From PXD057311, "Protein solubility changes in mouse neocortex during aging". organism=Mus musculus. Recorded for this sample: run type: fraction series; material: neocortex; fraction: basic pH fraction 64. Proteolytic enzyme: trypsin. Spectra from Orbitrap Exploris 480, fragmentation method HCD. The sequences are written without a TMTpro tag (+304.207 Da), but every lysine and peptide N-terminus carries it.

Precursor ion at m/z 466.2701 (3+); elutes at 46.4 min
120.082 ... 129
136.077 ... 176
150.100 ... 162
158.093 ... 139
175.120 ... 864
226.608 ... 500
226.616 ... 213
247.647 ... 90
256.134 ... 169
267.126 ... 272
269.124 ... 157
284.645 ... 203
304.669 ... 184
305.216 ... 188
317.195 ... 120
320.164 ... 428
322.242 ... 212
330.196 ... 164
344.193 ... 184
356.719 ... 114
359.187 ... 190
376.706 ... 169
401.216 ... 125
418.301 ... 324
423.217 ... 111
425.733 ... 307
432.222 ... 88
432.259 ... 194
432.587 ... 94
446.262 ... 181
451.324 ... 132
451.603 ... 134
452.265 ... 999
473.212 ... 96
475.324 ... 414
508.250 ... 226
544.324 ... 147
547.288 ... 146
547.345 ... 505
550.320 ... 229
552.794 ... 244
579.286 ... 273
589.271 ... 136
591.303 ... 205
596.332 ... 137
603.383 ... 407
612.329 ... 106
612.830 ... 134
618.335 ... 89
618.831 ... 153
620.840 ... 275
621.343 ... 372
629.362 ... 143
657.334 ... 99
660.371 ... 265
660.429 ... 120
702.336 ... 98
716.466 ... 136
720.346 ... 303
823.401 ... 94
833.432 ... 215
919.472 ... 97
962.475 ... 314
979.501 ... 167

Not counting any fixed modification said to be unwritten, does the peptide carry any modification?
Modifications to report: none.

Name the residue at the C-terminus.
Arginine [R].

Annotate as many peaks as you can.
{"Y immonium": 136.077, "y1-NH3": 158.093, "y1": 175.120, "y3^2": 247.647, "y4^2": 304.669, "whole tag": 305.216, "b1": 418.301, "y6^2": 425.733, "b2": 547.345, "y4-NH3": 591.303, "b3": 660.429, "y5-NH3": 720.346, "y6-NH3": 833.432, "y7-NH3": 962.475, "y7": 979.501}

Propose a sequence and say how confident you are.
IELENYRR
Estimated confidence: firm, 99%

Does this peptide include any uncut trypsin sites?
Count: 1. Location: after R7.

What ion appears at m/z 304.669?
Ion: y4^2. m/z: 304.669. Corresponds to the last 4 residues (NYRR), charge 2+.